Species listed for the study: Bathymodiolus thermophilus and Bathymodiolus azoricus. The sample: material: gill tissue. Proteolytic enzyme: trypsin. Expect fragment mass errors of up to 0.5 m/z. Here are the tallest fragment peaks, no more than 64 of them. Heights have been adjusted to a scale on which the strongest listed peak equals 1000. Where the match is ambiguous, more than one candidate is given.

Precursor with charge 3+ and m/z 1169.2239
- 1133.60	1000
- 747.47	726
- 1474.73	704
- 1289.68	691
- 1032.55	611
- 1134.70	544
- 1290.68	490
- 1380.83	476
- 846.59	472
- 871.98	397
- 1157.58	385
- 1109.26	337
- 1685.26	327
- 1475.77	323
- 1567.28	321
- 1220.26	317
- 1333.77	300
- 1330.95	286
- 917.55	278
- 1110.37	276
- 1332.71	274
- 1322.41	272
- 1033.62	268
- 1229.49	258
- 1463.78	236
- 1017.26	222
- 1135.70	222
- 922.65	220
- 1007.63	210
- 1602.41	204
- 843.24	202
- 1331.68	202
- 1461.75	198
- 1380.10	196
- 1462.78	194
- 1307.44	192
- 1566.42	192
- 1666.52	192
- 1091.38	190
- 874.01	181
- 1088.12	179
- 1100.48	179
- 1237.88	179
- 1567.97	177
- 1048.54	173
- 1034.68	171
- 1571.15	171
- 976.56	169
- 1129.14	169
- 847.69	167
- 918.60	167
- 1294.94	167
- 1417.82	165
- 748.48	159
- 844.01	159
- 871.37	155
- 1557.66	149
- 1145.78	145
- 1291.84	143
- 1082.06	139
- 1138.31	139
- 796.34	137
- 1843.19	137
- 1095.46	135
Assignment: TAGHPEYGYADGIETTTGPLGQGVTN[+0.9840]AVGMAIAER
Conf.: 85%
Could also be: none
Modifications: deamidation on N26 | Explained intensity: 56% | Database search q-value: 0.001 | Observed mass: 3504.650 Da | Stretches of unproven order: T1-Y9, A10-I13, P19-L20, G23-V24, G29-I32, A33-E34
Annotated peaks: 1133.60 is y11 | 747.47 is y7 | 1474.73 is y15 | 1289.68 is y13 | 1032.55 is y10 | 1134.70 is y11 13C | 1290.68 is y13 13C | 846.59 is y8 | 1109.26 is b22++ | 1475.77 is y15 13C | 1330.95 is b27++ | 917.55 is y9 | 1332.71 is b13 | 1033.62 is y10 13C | 1007.63 is b20-H2O++ | 843.24 is y17++ | 1461.75 is b14 | 1380.10 is b28++ | 1462.78 is b14 13C | 1566.42 is b32++ | 1666.52 is b34++ | 874.01 is b17-H2O++ | 1237.88 is b25++ | 976.56 is b9 | 847.69 is y8 13C | 918.60 is y9 13C | 1417.82 is y14 | 748.48 is y7 13C | 871.37 is y18++